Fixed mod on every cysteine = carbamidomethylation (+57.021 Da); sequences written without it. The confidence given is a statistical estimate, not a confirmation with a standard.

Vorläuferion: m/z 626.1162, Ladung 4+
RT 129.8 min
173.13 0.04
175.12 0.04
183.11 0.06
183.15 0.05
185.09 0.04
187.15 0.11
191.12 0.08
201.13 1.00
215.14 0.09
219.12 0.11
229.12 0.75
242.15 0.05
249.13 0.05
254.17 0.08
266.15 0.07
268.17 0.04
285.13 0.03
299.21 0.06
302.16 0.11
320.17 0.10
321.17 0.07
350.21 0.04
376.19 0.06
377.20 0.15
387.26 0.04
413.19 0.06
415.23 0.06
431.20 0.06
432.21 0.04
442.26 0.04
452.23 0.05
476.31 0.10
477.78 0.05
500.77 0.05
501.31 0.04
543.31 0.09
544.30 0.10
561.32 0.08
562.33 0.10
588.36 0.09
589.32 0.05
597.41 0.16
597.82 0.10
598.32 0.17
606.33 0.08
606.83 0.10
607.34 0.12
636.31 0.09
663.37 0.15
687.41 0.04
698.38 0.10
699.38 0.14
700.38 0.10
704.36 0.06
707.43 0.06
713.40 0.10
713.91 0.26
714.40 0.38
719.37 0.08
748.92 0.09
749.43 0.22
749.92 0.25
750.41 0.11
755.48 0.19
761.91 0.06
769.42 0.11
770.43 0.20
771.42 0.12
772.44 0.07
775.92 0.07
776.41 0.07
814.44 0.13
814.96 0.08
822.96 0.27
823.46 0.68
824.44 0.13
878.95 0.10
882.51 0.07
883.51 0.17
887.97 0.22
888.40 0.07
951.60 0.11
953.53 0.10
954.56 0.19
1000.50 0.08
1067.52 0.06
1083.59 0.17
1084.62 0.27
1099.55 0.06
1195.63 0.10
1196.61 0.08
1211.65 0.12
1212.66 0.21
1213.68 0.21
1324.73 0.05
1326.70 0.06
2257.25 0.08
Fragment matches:
175.12,y1
299.21,y5^2+
350.21,b7^2+
476.31,y9^2+
597.41,y5
699.38,b7
719.37,b14^2+
755.48,y7
775.92,b15^2+
824.44,b16^2+
951.60,y9
1000.50,b9
1099.55,b10
1196.61,b11
Interpretation: PRPPPGPWDVPSPGLPVSAPILVR (probable, 90%)
Mods: none; Calculated monoisotopic mass: 2500.3954 Da; Precursor error: +16.1 ppm; Explained intensity: 11%; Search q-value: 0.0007; Protein match: Cyclic GMP-AMP synthase (CGAS, Q8N884); Protein positions: 132-155; Organism: Homo sapiens; Precursor neutral mass: 2500.436 Da; Order taken from the database: P1-P7, W8-D9, S12-G14, S18-A19, P20-V23

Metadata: The material is from Homo sapiens. Proteolysis: trypsin. Acquired on Q Exactive with HCD.